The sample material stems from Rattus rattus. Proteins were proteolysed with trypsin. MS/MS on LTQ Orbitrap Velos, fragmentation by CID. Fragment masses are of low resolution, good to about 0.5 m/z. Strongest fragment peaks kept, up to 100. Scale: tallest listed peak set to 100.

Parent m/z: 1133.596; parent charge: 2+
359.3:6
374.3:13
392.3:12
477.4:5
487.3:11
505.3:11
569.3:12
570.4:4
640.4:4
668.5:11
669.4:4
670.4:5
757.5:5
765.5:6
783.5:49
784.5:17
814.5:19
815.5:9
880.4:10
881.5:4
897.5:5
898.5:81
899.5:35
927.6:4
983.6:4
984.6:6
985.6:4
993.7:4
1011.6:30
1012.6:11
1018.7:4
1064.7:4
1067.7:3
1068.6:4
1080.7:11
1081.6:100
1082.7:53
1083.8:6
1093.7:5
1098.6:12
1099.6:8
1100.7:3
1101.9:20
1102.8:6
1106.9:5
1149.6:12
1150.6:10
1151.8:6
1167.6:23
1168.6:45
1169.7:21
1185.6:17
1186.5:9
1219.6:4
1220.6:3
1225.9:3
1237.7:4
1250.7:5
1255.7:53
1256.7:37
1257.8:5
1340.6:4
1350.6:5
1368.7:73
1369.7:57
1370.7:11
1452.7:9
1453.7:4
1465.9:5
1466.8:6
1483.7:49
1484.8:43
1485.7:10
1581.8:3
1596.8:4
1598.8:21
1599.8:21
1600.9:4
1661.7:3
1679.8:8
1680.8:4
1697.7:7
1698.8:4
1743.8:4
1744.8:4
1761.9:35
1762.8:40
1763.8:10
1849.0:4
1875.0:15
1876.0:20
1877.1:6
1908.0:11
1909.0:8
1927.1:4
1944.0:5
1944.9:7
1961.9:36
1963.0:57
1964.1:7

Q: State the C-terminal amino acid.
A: Arginine, written R.

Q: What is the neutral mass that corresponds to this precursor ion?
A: By the relation M = (m/z − 1.00728) × 2, M is 2265.177 Da.

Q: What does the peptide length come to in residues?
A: 19 residues.

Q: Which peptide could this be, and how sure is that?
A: [iTRAQ8plex]-SIYDDISSPGLGSTPLPSR
Certainty: 99%

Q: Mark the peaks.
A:
- y3+, 359.3
- b1+, 392.3
- a2+, 477.4
- b2-H2O+, 487.3
- b2+, 505.3
- y5+, 569.3
- y5+ iso1, 570.4
- a3+, 640.4
- b3+, 668.5
- b3+ iso1, 669.4
- y6+, 670.4
- y7+, 757.5
- b4-H2O+, 765.5
- b4+, 783.5
- b4+ iso1, 784.5
- y8+, 814.5
- y8+ iso1, 815.5
- b5-H2O+, 880.4
- b5+, 898.5
- b5+ iso1, 899.5
- y9+, 927.6
- a6+, 983.6
- y10+, 984.6
- y10+ iso1, 985.6
- b6+, 1011.6
- b6+ iso1, 1012.6
- y11+, 1081.6
- y11+ iso1, 1082.7
- b7+, 1098.6
- b7+ iso1, 1099.6
- b8-H2O+, 1167.6
- y12+, 1168.6
- y12+ iso1, 1169.7
- b8+, 1185.6
- b8+ iso1, 1186.5
- y13-H2O+, 1237.7
- y13+, 1255.7
- y13+ iso1, 1256.7
- y14+, 1368.7
- y14+ iso1, 1369.7
- b11+, 1452.7
- b11+ iso1, 1453.7
- y15-H2O+, 1465.9
- y15-NH3+, 1466.8
- y15+, 1483.7
- y15+ iso1, 1484.8
- y16-NH3+, 1581.8
- b13+, 1596.8
- y16+, 1598.8
- y16+ iso1, 1599.8
- b14-H2O+, 1679.8
- b14-H2O+ iso1, 1680.8
- b14+, 1697.7
- b14+ iso1, 1698.8
- y17+, 1761.9
- y17+ iso1, 1762.8
- y18+, 1875.0
- y18+ iso1, 1876.0
- b16+, 1908.0
- b16+ iso1, 1909.0

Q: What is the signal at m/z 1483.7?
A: The m/z 1483.7 peak is y15+, meaning the last 15 residues (DISSPGLGSTPLPSR), charge 1+.

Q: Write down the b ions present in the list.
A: b1, b2, b3, b4, b5, b6, b7, b8, b11, b13, b14 and b16.

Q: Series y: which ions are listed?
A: y3, y5, y6, y7, y8, y9, y10, y11, y12, y13, y14, y15, y16, y17 and y18.

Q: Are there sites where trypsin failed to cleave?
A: Missed cleavages: none.